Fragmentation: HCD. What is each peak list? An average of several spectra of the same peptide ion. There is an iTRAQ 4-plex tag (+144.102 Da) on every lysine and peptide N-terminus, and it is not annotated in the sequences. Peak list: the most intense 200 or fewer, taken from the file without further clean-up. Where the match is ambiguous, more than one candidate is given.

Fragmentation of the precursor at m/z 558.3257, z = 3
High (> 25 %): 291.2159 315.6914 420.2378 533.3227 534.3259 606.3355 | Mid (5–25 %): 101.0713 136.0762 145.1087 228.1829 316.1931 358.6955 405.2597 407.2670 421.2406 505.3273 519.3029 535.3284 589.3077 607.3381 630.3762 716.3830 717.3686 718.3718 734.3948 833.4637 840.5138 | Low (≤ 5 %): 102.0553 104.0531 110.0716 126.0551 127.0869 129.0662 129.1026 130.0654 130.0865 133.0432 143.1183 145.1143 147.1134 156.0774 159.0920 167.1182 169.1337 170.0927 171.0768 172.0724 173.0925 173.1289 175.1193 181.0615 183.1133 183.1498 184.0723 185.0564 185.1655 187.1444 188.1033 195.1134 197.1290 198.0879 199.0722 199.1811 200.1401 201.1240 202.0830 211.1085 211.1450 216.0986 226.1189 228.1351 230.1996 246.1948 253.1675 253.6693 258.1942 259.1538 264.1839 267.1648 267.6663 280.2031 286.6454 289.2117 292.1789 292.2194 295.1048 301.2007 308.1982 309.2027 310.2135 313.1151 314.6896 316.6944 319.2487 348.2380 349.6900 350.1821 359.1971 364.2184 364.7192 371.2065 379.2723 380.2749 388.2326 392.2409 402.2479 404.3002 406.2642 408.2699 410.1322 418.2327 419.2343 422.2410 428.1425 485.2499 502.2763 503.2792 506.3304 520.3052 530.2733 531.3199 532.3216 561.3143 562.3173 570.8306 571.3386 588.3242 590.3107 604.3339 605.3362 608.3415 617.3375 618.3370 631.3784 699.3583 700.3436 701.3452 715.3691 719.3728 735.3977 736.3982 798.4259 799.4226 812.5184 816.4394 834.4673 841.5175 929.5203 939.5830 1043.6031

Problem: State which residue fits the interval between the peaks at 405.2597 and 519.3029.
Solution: A gap of 114.0432 fits asparagine (N), residue mass 114.0429.

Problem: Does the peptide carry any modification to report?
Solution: The answer is no.

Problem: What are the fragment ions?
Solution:
* 291.2159 = y(1)+
* 405.2597 = y(2)+
* 519.3029 = y(3)+
* 606.3355 = y(4)+
* 734.3948 = y(5)+
* 833.4637 = y(6)+
* 1043.6031 = y(8)+
* 570.8306 = y(9)++
* 292.1789 = b(1)+
* 420.2378 = b(2)+
* 533.3227 = b(3)+
* 630.3762 = b(4)+
* 840.5138 = b(6)+
* 939.5830 = b(7)+
* 388.2326 = y(2)-NH3+
* 502.2763 = y(3)-NH3+
* 588.3242 = y(4)-H2O+
* 589.3077 = y(4)-NH3+
* 716.3830 = y(5)-H2O+
* 717.3686 = y(5)-NH3+
* 358.6955 = y(5)-H2O++
* 816.4394 = y(6)-NH3+
* 929.5203 = y(7)-NH3+
* 562.3173 = y(9)-NH3++
* 264.1839 = a(1)+
* 392.2409 = a(2)+
* 505.3273 = a(3)+
* 812.5184 = a(6)+
* 167.1182 = PP-CO internal
* 183.1498 = IP-CO internal
* 184.0723 = SN-H2O internal
* 188.1033 = QS-CO internal
* 195.1134 = PP internal
* 198.0879 = QS-H2O internal
* 200.1401 = VQ-CO internal
* 202.0830 = SN internal
* 211.1450 = IP internal
* 216.0986 = QS internal
* 228.1351 = VQ internal
* 308.1982 = IPP internal
* 310.2135 = PLV internal
* 407.2670 = PPLV internal
* 535.3284 = PPLVQ internal
* 101.0713 = imm(Q)
* 145.1087 = intact tag
* 292.2194 = y(1)+ isotope
* 309.2027 = IPP internal isotope
* 359.1971 = y(5)-H2O++ isotope
* 406.2642 = y(2)+ isotope
* 408.2699 = PPLV internal isotope
* 421.2406 = b(2)+ isotope
* 422.2410 = b(2)+ 2nd isotope
* 503.2792 = y(3)-NH3+ isotope
* 506.3304 = a(3)+ isotope
* 520.3052 = y(3)+ isotope
* 534.3259 = b(3)+ isotope
* 571.3386 = y(9)++ isotope
* 590.3107 = y(4)-NH3+ isotope
* 607.3381 = y(4)+ isotope
* 608.3415 = y(4)+ 2nd isotope
* 631.3784 = b(4)+ isotope
* 718.3718 = y(5)-NH3+ isotope
* 719.3728 = y(5)-NH3+ 2nd isotope
* 735.3977 = y(5)+ isotope
* 736.3982 = y(5)+ 2nd isotope
* 834.4673 = y(6)+ isotope
* 841.5175 = b(6)+ isotope

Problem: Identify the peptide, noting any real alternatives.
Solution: {"FQIPPLVQSNNK": "confident"}

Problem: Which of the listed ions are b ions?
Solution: b1, b2, b3, b4, b6 and b7.